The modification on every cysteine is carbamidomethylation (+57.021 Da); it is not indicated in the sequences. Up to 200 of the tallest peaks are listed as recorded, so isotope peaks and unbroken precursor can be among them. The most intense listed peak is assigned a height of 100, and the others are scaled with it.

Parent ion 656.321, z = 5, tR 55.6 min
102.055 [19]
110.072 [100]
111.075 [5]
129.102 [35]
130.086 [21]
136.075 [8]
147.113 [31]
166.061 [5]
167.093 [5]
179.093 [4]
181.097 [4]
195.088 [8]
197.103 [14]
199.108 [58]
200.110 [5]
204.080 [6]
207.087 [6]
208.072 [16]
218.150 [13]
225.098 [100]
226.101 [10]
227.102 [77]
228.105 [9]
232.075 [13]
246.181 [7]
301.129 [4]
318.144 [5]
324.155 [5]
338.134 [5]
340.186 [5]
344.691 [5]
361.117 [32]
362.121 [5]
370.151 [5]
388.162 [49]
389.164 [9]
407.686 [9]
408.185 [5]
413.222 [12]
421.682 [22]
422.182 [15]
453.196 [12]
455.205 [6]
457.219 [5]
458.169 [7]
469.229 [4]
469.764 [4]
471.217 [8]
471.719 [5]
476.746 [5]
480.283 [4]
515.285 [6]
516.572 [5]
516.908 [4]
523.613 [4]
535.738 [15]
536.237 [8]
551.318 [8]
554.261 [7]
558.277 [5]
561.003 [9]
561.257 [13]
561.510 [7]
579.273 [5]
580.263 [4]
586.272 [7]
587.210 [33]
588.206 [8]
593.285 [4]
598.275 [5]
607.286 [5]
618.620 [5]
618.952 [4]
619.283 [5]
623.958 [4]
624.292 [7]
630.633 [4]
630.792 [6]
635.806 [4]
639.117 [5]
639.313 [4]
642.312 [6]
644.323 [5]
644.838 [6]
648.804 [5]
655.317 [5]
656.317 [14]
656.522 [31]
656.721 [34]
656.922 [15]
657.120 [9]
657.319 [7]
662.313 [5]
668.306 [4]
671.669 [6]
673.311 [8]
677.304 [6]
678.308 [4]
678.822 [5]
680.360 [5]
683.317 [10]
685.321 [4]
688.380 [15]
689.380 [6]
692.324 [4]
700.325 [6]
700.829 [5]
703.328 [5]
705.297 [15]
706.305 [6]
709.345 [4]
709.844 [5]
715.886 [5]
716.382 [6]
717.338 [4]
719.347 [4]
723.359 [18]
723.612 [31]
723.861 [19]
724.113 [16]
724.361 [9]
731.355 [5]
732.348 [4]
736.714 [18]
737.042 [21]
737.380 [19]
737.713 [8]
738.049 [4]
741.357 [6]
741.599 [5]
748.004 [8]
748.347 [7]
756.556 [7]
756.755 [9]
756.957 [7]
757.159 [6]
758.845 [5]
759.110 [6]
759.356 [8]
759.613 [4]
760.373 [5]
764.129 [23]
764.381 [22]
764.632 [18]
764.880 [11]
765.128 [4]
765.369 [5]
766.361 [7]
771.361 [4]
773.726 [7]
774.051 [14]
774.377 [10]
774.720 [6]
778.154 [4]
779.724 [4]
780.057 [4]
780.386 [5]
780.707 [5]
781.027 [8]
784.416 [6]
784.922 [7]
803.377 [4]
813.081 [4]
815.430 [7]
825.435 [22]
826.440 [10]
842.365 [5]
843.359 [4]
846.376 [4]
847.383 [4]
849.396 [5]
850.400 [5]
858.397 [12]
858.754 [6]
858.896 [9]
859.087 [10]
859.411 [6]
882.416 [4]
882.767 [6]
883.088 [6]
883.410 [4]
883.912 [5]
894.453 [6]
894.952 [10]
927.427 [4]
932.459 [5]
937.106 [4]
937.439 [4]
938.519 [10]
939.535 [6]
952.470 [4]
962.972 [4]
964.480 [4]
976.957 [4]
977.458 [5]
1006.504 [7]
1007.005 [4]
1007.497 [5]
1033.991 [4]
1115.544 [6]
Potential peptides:
  SHYPGYHVEPVSHGYHAAHNVIHHAYAVK [confident]
Formula: C151H209N45O39 | Calculated monoisotopic mass: 3276.5754 Da | Bonds covered: 18 of 28 | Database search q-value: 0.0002 | Source protein: Uncharacterized protein (110675201, A0A6I8U7R8) | Neutral mass: 3276.569 Da
Fragment ions: {"110.072": "H immonium", "225.098": "b2", "227.102": "internal-EP", "199.108": "internal-EP-CO", "388.162": "b3", "129.102": "y1-H2O", "656.721": "precursor^5 2nd isotope", "147.113": "y1", "656.522": "precursor^5 isotope", "421.682": "b7++", "825.435": "y7", "130.086": "y1-NH3", "737.042": "y20+++ isotope", "737.380": "y20+++ 2nd isotope", "102.055": "E immonium", "736.714": "y20+++", "656.922": "precursor^5 3rd isotope", "705.297": "b6", "535.738": "b9++", "422.182": "b7++ isotope", "688.380": "y6", "197.103": "a2", "656.317": "precursor^5", "413.222": "y7++", "826.440": "y7 isotope", "226.101": "b2 isotope", "683.317": "internal-PGYHVE", "938.519": "y8", "894.952": "y16++ isotope", "389.164": "b3 isotope", "228.105": "internal-EP isotope", "195.088": "internal-HG", "551.318": "y5", "536.237": "b9++ isotope", "136.075": "Y immonium", "737.713": "y20+++ 3rd isotope", "471.217": "b8++", "784.922": "y14++ isotope", "1006.504": "y18++", "246.181": "y2", "706.305": "b6 isotope", "689.380": "y6 isotope", "784.416": "y14++", "207.087": "b2-H2O", "894.453": "y16++", "455.205": "internal-HYPG", "677.304": "a6", "716.382": "y13++ isotope", "200.110": "internal-EP-CO isotope", "111.075": "H immonium isotope", "344.691": "y6++", "516.572": "b14+++", "842.365": "b7", "780.386": "y21+++ 2nd isotope", "457.219": "internal-GYHV", "370.151": "b3-H2O", "167.093": "internal-HG-CO", "471.719": "b8++ isotope", "715.886": "y13++", "318.144": "internal-YPG", "779.724": "y21+++", "480.283": "y4", "780.057": "y21+++ isotope", "516.908": "b14+++ isotope", "678.308": "a6 isotope", "668.306": "b12-H2O++", "301.129": "internal-HY", "469.764": "y8++", "1007.005": "y18++ isotope"}

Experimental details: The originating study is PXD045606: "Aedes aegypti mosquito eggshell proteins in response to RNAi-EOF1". Sample: Aedes aegypti aegypti. Digestion of the proteins employed trypsin. The spectra were recorded on Q Exactive Plus.